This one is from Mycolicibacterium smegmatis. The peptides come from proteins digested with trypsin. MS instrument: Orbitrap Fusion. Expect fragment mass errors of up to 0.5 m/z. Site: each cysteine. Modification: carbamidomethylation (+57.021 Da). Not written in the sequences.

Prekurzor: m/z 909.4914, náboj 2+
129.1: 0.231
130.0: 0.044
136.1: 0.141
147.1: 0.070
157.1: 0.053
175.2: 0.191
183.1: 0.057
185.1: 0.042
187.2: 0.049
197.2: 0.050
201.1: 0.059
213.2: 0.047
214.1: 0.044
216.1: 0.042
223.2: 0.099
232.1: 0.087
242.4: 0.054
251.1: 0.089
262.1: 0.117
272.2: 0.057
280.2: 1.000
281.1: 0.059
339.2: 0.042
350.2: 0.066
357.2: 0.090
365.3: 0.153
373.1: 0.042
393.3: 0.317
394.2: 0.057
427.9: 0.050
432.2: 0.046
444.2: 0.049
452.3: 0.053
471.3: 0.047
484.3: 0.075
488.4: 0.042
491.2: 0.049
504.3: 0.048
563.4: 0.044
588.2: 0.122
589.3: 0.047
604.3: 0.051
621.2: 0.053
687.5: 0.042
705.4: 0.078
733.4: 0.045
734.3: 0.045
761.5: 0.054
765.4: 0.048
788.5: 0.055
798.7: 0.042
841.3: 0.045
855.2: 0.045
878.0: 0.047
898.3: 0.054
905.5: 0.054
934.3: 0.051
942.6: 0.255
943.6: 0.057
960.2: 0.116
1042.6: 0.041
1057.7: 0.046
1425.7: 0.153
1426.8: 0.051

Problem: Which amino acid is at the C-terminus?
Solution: Lysine, symbol K.

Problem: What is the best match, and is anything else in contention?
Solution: AAHLPSAIDGPTVGSSPLK [confident]

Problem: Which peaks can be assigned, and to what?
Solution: 147.1 [y1], 357.2 [y3], 444.2 [y4], 588.2 [y6], 687.5 [y7], 788.5 [y8], 942.6 [y10], 1057.7 [y11], 1425.7 [y15], 280.2 [b3], 393.3 [b4], 761.5 [b8], 129.1 [y1-H2O], 339.2 [y3-H2O], 262.1 [b3-H2O], 365.3 [a4], 733.4 [a8], 905.5 [a10], 394.2 [b4 isotope], 589.3 [y6 isotope], 943.6 [y10 isotope], 1426.8 [y15 isotope]

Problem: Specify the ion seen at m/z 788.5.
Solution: Peak m/z 788.5 -> y8: the last 8 residues (TVGSSPLK), charge 1+.